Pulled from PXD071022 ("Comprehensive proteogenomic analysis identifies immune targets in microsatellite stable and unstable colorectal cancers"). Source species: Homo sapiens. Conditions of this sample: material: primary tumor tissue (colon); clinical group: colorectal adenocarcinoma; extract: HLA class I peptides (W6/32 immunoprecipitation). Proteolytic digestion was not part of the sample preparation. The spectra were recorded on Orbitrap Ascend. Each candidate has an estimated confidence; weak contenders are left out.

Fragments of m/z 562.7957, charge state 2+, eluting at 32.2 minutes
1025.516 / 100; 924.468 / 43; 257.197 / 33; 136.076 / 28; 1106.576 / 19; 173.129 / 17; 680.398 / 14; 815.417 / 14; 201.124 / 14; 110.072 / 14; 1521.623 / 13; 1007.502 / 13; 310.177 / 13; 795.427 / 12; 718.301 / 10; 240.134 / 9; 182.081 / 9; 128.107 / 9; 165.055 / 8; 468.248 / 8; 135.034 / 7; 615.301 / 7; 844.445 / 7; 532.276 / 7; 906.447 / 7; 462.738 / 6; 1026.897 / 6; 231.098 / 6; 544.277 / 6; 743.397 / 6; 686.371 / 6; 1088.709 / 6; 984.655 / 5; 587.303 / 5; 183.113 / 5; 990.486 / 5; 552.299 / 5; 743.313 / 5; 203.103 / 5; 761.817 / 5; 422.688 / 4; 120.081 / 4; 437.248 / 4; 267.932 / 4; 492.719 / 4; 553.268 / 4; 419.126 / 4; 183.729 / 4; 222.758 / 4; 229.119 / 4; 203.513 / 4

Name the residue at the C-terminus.
Tyrosine (Y)

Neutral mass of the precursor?
1123.577 Da, where the mass equals 2 times (m/z − 1.00728).

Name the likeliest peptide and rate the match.
VTEDKLEKY (0.99)

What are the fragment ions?
136.076	Y immonium
173.129	a2
182.081	y1
183.113	b2-18
201.124	b2
203.103	TE-28 internal
231.098	TE internal
310.177	y2
462.738	y7^2
552.299	y4
680.398	y5
686.371	b6
795.427	y6
815.417	b7
924.468	y7
1007.502	y8-18
1025.516	y8

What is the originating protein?
RecQ-like DNA helicase BLM (BLM, P54132), residues 1266 to 1274.

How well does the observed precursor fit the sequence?
Calc. m/z 562.7953, error +0.7 ppm.

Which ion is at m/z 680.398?
At m/z 680.398 the ion is y5, which denotes the last 5 residues (KLEKY), charge 1+.